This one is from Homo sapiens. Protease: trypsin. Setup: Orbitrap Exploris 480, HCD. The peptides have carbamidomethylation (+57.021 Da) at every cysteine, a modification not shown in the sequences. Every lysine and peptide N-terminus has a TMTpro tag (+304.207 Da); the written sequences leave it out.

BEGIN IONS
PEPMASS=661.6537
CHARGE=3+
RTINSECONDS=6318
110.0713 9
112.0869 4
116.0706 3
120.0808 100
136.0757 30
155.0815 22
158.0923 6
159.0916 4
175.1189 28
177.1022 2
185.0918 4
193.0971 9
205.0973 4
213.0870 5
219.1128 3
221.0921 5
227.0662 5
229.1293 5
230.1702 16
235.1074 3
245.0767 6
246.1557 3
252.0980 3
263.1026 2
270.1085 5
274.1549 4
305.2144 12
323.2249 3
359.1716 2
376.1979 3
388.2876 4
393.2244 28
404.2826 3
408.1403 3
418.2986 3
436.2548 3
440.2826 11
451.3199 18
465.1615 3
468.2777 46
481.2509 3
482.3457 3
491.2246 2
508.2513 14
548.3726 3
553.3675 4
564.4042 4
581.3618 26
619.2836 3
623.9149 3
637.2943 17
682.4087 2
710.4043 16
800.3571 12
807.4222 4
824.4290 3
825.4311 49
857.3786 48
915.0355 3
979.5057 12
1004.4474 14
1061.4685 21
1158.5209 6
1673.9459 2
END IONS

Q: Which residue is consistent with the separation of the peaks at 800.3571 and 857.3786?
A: Gap of 57.0215 observed, consistent with residue mass 57.0215 for glycine (G).

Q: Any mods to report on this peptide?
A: None to report.

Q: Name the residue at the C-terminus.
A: Arginine, i.e. R.

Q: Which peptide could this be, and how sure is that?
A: YIEDPGFGYEDFAR (confident)

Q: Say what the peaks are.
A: 112.0869 (imm R-NH3), 120.0808 (imm F), 136.0757 (imm Y), 155.0815 (int(PG)), 158.0923 (y1-NH3), 175.1189 (y1), 177.1022 (int(GF-CO)), 185.0918 (int(DP-CO)), 193.0971 (int(GY-CO)), 205.0973 (int(GF)), 213.0870 (int(DP)), 219.1128 (int(FA)), 221.0921 (int(GY)), 227.0662 (int(ED-H2O)), 229.1293 (y2-NH3), 235.1074 (int(DF-CO)), 245.0767 (int(ED)), 246.1557 (y2), 263.1026 (int(DF)), 270.1085 (int(DPG)), 305.2144 (intact tag), 359.1716 (int(PGFG)), 376.1979 (y3-NH3), 393.2244 (y3), 408.1403 (int(YED)), 440.2826 (a1), 465.1615 (int(GYED)), 468.2777 (b1), 491.2246 (y4-NH3), 508.2513 (y4), 553.3675 (a2), 581.3618 (b2), 619.2836 (y5-H2O), 637.2943 (y5), 682.4087 (a3), 710.4043 (b3), 800.3571 (y6), 807.4222 (b4-H2O), 825.4311 (b4), 857.3786 (y7), 979.5057 (b6), 1004.4474 (y8), 1061.4685 (y9), 1158.5209 (y10)

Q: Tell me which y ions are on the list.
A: y1, y2, y3, y4, y5, y6, y7, y8, y9 and y10.